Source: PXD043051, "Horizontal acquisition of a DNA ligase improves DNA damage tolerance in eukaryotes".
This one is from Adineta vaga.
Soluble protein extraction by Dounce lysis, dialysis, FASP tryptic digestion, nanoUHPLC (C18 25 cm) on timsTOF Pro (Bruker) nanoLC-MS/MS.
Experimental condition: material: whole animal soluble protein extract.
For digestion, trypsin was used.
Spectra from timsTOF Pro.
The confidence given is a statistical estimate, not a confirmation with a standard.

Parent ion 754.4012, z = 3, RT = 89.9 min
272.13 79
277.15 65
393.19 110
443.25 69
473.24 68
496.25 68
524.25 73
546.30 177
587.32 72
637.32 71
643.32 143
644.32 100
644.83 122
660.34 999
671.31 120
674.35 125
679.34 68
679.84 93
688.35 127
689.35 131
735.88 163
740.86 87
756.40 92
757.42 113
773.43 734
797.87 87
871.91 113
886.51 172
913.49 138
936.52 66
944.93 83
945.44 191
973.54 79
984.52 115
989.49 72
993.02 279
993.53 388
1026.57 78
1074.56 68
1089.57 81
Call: LYDITGHILFDSLLNSNGIR - 50%; LYDITGHLLFDSLLNSNGIR - 50%
Peak annotations (top candidate):
- y5, 546.30
- y6, 660.34
- y7, 773.43
- y8, 886.51
- y9, 973.54
- y18++, 993.02
- y19++, 1074.56
- b2, 277.15
- b8, 913.49
- b9, 1026.57
- b10++, 587.32
- b11++, 644.83
- b12++, 688.35
- y6-NH3, 643.32
- y7-NH3, 756.40
- y18-NH3++, 984.52
- b12-H2O++, 679.34
- b13-H2O++, 735.88
- b12-H2O++ 13C, 679.84
- y18++ 13C, 993.53